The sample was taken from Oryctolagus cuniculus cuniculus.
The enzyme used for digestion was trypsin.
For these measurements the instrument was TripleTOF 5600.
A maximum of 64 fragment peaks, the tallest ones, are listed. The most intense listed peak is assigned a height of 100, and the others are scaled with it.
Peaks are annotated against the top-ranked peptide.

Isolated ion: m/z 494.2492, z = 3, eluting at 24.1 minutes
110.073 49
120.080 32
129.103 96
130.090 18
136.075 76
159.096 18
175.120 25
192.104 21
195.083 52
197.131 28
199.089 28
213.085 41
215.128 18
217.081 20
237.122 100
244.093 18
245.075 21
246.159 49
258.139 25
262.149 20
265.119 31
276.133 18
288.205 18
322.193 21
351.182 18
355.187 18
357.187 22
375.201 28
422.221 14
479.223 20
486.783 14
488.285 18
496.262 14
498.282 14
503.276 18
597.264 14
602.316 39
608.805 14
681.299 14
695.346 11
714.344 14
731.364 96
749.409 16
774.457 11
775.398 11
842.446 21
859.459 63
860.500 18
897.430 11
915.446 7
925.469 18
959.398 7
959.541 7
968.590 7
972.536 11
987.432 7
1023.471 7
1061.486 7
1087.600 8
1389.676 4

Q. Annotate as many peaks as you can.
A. y1 +R 175.120, y2 +A 246.159, y3 +E 375.201, y4 +L 488.285, y5 +N 602.316, y6 +E 731.364, y7 +K 859.459, y8 +I 972.536, y8²⁺ 486.783, y10²⁺ +ED 608.805, b2 +TY 265.119, y3-H2O 357.187, y6-NH3 714.344, y7-NH3 842.446, a2 237.122, int. ED-CO 217.081, int. EN 244.093, int. ED 245.075, imm Y 136.075

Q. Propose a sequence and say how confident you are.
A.
* TYEDIKENLEAR (99%)

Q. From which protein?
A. Rhodanese domain-containing protein (A0A5F9DBB6), residues 397 to 408; the same sequence is also encoded elsewhere (other genes: 2).

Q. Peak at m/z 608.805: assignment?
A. m/z: 608.805 | Ion: y10²⁺ | Description: the last 10 residues (EDIKENLEAR), charge 2+

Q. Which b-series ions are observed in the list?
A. b2.